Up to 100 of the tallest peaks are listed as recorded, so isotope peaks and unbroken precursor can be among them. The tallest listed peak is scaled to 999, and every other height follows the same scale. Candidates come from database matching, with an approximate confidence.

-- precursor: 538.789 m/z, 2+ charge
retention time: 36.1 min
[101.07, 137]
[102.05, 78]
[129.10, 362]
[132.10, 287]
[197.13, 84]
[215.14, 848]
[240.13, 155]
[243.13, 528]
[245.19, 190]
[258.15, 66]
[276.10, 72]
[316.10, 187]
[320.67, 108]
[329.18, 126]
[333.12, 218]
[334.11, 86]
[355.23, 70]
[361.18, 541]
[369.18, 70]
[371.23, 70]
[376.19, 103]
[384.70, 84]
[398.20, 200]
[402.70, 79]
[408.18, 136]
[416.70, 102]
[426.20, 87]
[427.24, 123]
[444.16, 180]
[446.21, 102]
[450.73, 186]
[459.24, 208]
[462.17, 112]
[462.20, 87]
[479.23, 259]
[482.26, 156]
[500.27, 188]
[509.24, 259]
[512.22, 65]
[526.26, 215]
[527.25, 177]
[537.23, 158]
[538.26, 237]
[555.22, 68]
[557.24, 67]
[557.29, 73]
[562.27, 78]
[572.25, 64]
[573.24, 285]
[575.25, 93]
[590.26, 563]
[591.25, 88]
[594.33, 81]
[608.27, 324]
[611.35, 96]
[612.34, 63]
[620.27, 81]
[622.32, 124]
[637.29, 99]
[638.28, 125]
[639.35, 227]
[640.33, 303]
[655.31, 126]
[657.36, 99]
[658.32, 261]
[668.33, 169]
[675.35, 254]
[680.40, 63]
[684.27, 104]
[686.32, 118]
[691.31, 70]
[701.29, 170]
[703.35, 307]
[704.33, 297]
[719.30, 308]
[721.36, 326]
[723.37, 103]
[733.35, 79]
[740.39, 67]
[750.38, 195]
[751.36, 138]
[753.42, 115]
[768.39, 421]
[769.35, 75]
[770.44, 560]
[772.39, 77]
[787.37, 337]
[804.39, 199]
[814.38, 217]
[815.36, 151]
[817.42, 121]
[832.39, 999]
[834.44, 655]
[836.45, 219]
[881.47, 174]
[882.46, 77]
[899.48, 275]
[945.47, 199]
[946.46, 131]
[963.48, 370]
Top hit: IEKEGM(ox)QLI
Probability correct: 99%
Next best: -
Elemental formula: C46H81N11O16S | Calculated mass: 1075.5583 Da | Cleavages seen: 8 of 8 | Source protein: Spectrin beta chain, non-erythrocytic 1 (SPTBN1, Q01082) | Residues: 1333-1341 | Measured neutral mass: 1075.563 Da | Residues the ladder does not order: none
Interpreted peaks:
102.05,imm. E
132.10,y1
215.14,a2
243.13,b2
245.19,y2
316.10,int. EGM(ox)-H2O
333.12,int. GM(ox)Q
334.11,int. EGM(ox)
355.23,y3-H2O
371.23,b3
408.18,b7-NH3++
416.70,b7++
446.21,int. GM(ox)QL
462.17,int. EGM(ox)Q
462.20,int. KEGM(ox)
482.26,b4-H2O
500.27,b4
557.29,b5
640.33,b6-CH4SO
686.32,b6-H2O
704.33,b6
768.39,b7-CH4SO
770.44,y7-CH4SO
804.39,a7
814.38,b7-H2O
815.36,b7-NH3
817.42,y7-NH3
832.39,b7
834.44,y7
881.47,b8-CH4SO
899.48,y8-CH4SO
945.47,b8
946.46,y8-NH3
963.48,y8

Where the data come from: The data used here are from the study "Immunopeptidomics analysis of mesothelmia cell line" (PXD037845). The sample under study is from Homo sapiens. The peptides were analyzed without enzymatic digestion. Measurements were performed with Orbitrap Fusion as the instrument.